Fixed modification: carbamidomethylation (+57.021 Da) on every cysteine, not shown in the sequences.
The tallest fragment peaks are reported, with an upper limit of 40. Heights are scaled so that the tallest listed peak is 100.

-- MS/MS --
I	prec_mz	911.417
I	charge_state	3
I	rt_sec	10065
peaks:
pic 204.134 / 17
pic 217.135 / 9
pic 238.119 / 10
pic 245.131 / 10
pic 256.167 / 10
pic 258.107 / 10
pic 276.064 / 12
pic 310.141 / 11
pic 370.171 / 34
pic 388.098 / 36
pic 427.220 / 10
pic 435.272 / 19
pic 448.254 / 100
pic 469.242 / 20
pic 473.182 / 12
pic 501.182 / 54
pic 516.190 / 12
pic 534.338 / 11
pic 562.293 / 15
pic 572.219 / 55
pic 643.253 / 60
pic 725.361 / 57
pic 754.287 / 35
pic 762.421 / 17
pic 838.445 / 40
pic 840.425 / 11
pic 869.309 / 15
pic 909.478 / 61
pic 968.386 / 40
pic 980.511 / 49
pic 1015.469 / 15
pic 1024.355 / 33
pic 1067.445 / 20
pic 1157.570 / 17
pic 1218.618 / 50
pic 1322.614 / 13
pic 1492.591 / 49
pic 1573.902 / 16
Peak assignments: y2 +GK (204.13) | y4 +PF (448.25) | y5 +N (562.29) | y6 +Y (725.36) | y7 +L (838.45) | y8 +A (909.48) | y9 +A (980.51) | b3 +(+42.01)-VNN (370.17) | b4 +V (469.24) | b8 (1015.47) | b12 (1492.59) | b2-H2O (238.12) | internal-LAA (256.17) | internal-DC (276.06)
Best hit: (+42.01)-VNNVFDHFSDCDFLAALYNPFGK, 0.80

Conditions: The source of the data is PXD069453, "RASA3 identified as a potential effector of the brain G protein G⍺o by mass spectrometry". The sample was obtained from Mus musculus. Sample details: material: whole brain lysate immunoprecipitate; treatment: anti-Gαo IP, GTPγS; dose: 100 µM nucleotide; extract: gel plug in-gel tryptic digest. The proteins had been digested by trypsin. The data come from Q Exactive Plus.